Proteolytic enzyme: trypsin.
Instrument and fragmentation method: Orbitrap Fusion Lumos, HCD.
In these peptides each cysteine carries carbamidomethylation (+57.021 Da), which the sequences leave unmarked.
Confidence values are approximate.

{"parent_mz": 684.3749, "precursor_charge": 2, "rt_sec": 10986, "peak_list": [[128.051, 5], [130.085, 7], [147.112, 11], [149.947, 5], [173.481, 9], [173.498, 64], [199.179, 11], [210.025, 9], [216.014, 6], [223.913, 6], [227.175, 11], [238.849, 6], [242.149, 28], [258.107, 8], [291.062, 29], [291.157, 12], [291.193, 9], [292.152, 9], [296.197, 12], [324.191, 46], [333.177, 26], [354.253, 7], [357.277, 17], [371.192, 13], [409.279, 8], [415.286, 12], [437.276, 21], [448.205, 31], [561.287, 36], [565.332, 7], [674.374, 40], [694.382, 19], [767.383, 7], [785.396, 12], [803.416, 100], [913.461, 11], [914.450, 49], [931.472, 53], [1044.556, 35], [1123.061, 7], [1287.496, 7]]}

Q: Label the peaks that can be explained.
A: 147.112 y1, 333.177 y3, 448.205 y4, 561.287 y5, 674.374 y6, 803.416 y7, 931.472 y8, 1044.556 y9, 324.191 b3, 437.276 b4, 565.332 b5, 694.382 b6, 130.085 y1-NH3, 785.396 y7-H2O, 913.461 y8-H2O, 914.450 y8-NH3, 296.197 a3, 409.279 a4, 199.179 int IL-CO, 227.175 int IL, 242.149 int LQ, 258.107 int QE, 371.192 int LQE

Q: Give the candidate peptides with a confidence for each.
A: {"(-17.03)-QVILQELLDGEK": 0.99}

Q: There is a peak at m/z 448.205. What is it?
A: The signal at m/z 448.205 is annotated y4: the last 4 residues (DGEK), charge 1+.

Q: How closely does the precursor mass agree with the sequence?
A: Calculated m/z: 684.3745; error: +0.6 ppm.

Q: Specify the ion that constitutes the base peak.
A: m/z: 803.416 | Ion: y7 | Description: the last 7 residues (ELLDGEK), charge 1+

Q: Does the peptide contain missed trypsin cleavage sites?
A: No, none.